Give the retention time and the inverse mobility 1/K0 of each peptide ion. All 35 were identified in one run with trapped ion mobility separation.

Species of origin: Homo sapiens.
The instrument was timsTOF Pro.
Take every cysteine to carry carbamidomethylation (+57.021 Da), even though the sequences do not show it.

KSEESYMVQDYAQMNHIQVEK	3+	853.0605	51.5	1.035
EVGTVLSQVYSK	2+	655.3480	51.7	0.964
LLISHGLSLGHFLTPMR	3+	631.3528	72.9	0.936
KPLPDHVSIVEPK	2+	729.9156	36.9	1.025
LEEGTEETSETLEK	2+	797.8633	33.2	1.022
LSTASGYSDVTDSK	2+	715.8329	33.0	1.001
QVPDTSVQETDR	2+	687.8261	27.2	0.955
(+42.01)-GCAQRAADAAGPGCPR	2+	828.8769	22.0	1.019
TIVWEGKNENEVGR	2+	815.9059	34.6	1.041
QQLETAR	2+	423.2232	8.4	0.801
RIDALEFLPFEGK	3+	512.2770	79.8	0.858
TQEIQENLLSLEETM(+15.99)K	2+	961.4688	64.4	1.169
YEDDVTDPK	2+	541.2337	24.2	0.890
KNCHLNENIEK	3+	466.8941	10.4	0.801
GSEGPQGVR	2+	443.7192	8.4	0.770
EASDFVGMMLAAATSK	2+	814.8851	94.3	1.049
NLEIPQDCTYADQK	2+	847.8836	45.8	1.067
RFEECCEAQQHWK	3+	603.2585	25.9	0.873
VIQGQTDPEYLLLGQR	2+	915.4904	69.3	1.142
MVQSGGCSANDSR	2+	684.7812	12.8	0.943
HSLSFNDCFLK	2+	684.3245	53.0	0.992
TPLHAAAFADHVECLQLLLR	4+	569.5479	77.3	0.842
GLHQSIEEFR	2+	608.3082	33.8	0.944
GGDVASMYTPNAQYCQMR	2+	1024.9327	51.9	1.174
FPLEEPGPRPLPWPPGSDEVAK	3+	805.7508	84.7	0.966
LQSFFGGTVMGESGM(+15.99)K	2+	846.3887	62.7	1.086
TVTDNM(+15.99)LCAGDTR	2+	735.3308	29.0	0.994
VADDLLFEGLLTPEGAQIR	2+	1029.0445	97.6	1.159
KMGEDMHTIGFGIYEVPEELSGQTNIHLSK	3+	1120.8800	77.7	1.109
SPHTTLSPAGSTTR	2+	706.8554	19.3	0.969
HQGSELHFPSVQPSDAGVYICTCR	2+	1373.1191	62.1	1.351
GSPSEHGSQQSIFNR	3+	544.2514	26.1	0.795
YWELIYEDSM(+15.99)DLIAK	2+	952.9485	87.6	1.184
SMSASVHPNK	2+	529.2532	10.3	0.855
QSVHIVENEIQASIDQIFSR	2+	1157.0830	92.4	1.267